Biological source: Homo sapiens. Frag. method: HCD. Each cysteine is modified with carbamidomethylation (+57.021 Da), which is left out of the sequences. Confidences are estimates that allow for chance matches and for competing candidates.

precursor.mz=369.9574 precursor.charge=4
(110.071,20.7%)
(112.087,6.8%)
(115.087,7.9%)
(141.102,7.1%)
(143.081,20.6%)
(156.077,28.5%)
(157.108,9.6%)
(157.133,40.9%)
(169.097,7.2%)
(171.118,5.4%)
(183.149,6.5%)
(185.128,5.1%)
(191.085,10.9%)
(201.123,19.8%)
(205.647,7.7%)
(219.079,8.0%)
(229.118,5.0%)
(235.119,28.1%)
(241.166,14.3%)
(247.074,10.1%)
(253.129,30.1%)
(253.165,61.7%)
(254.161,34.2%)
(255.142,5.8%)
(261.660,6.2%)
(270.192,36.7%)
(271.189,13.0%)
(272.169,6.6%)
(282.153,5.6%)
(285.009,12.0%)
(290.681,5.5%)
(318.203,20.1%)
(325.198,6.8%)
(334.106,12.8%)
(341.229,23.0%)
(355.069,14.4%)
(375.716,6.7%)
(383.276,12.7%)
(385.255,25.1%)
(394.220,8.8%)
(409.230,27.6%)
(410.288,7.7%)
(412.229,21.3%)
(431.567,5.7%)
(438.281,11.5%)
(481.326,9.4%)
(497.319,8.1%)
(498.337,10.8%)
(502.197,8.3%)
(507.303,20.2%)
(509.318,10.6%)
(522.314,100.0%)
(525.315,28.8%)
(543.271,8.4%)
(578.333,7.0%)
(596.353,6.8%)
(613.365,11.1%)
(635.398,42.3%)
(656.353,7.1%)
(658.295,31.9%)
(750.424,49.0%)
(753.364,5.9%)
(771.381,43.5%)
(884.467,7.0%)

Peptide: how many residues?
13 amino acid residues.

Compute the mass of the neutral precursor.
Result 1475.800 Da; calc: (m/z − 1.00728) × 4.

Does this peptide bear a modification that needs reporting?
No, there is none to report.

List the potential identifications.
ALRPASMDLLRPH (99%)

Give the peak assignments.
imm(H) = 110.071, imm(R-NH3) = 112.087, internal PA-CO = 141.102, y1 = 156.077, a2 = 157.133, internal PA = 169.097, b3^2 = 171.118, b2 = 185.128, internal SM-CO = 191.085, internal DL-CO = 201.123, internal SM = 219.079, internal DL = 229.118, y2-H2O = 235.119, internal MD = 247.074, y2 = 253.129, internal RP = 254.161, y4^2 = 261.660, internal LR = 270.192, y5^2 = 318.203, internal RPA = 325.198, internal SMD = 334.106, b3 = 341.229, y6^2 = 375.716, internal LLR = 383.276, y3 = 409.230, a4 = 410.288, internal RPAS = 412.229, y11^3 = 431.567, b4 = 438.281, a5 = 481.326, internal PASMD = 502.197, b5 = 509.318, y4 = 522.314, b6 = 596.353, y5 = 635.398, y6 = 750.424